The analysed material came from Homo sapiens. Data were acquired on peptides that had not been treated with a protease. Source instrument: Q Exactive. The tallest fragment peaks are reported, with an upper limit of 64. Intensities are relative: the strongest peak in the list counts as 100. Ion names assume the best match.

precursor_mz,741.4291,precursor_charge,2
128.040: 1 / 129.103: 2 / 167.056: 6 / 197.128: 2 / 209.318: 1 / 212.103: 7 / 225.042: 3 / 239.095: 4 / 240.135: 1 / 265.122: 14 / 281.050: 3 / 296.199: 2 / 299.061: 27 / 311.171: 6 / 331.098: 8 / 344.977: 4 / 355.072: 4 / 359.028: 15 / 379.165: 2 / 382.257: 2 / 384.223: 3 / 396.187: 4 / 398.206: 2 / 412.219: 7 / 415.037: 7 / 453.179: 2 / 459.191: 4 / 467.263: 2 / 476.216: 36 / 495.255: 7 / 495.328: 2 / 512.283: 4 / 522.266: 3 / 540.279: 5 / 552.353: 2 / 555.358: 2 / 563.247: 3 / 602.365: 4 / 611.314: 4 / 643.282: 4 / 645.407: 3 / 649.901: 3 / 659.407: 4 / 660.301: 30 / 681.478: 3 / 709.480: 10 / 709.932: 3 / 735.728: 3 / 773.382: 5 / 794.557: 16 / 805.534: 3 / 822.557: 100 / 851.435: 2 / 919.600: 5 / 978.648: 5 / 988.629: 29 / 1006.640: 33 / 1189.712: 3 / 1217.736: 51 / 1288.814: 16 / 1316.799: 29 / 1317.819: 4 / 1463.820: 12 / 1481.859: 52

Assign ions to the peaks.
265.122: y2 +VM(+15.99) | 379.165: y3 +N | 476.216: y4 +P | 563.247: y5 +S | 660.301: y6 +P | 773.382: y7 +I | 382.257: b3 +KPR | 709.480: b6 +ITI | 822.557: b7 +I | 919.600: b8 +P | 1006.640: b9 +S | 552.353: b10^2 +P | 1217.736: b11 +N | 1316.799: b12 +V | 412.219: y4-CH4SO | 459.191: y4-NH3 | 643.282: y6-NH3 | 805.534: b7-NH3 | 988.629: b9-H2O | 649.901: b12-H2O^2 | 681.478: a6 | 794.557: a7 | 978.648: a9 | 1288.814: a12 | 1481.859: precursor | 212.103: int(PN) | 311.171: int(PNV) | 396.187: int(PSPN) | 398.206: int(SPNV) | 495.255: int(PSPNV)

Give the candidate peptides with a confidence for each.
KPRITIIPSPNVM(+15.99)
Posterior probability: 0.99

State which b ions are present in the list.
b3, b6, b7, b8, b9, b10, b11 and b12.

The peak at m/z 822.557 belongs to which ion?
The ion b7 gives the peak at m/z 822.557; it corresponds to the first 7 residues (KPRITII), charge 1+.

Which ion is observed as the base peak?
Peak at m/z 822.557, assigned b7: the first 7 residues (KPRITII), charge 1+.

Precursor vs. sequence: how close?
The m/z calculates to 741.4291, so the error is +0.1 ppm.